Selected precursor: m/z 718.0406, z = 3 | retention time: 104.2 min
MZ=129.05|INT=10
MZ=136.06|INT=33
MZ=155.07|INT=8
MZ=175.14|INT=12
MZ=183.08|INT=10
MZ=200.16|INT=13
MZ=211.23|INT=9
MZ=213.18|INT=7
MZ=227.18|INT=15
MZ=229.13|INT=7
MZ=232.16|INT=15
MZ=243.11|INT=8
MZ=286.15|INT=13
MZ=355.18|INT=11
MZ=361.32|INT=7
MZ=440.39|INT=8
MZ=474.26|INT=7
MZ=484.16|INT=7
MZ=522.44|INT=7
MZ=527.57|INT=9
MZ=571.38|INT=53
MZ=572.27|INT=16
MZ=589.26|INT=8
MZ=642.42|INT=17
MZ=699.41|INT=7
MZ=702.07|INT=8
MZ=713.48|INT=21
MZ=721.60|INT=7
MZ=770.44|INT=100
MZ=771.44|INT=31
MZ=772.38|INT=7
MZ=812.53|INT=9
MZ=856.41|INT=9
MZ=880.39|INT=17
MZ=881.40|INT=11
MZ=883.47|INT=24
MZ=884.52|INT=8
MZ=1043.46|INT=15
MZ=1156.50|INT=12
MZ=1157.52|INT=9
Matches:
* FGYSPEQAYLLLGAAPIEGR [0.99]
Calculated monoisotopic mass: 2151.1001 Da
Bond coverage: 12 of 19
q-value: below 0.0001
Protein: Formamidase (MSMEI_4264, I7FH52)
Protein positions: 352-371
Measured neutral mass: 2151.100 Da
Order not shown by the fragments: F1-A8
Peaks accounted for:
MZ=129.05|INT=10 = n/a
MZ=136.06|INT=33 = immonium Y
MZ=155.07|INT=8 = n/a
MZ=175.14|INT=12 = y1
MZ=183.08|INT=10 = n/a
MZ=200.16|INT=13 = n/a
MZ=211.23|INT=9 = n/a
MZ=213.18|INT=7 = n/a
MZ=227.18|INT=15 = n/a
MZ=229.13|INT=7 = n/a
MZ=232.16|INT=15 = y2
MZ=243.11|INT=8 = n/a
MZ=286.15|INT=13 = y5^2
MZ=355.18|INT=11 = n/a
MZ=361.32|INT=7 = y3
MZ=440.39|INT=8 = n/a
MZ=474.26|INT=7 = y4
MZ=484.16|INT=7 = n/a
MZ=522.44|INT=7 = b9^2
MZ=527.57|INT=9 = n/a
MZ=571.38|INT=53 = y5
MZ=572.27|INT=16 = y5 13C
MZ=589.26|INT=8 = n/a
MZ=642.42|INT=17 = y6
MZ=699.41|INT=7 = n/a
MZ=702.07|INT=8 = n/a
MZ=713.48|INT=21 = y7
MZ=721.60|INT=7 = n/a
MZ=770.44|INT=100 = y8
MZ=771.44|INT=31 = y8 13C
MZ=772.38|INT=7 = n/a
MZ=812.53|INT=9 = n/a
MZ=856.41|INT=9 = n/a
MZ=880.39|INT=17 = b8
MZ=881.40|INT=11 = b8 13C
MZ=883.47|INT=24 = y9
MZ=884.52|INT=8 = y9 13C
MZ=1043.46|INT=15 = b9
MZ=1156.50|INT=12 = b10
MZ=1157.52|INT=9 = b10 13C

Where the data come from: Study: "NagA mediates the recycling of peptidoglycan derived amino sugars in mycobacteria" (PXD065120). The sample under study is from Mycolicibacterium smegmatis. Sample details: material: whole cells; medium: Middlebrook 7H9; time: mid-exponential phase (OD600 0.8); genotype: nagA deletion mutant. Digestion of the proteins employed trypsin. Run on Orbitrap Fusion. The fragment scans are low resolution (about ±0.5 m/z).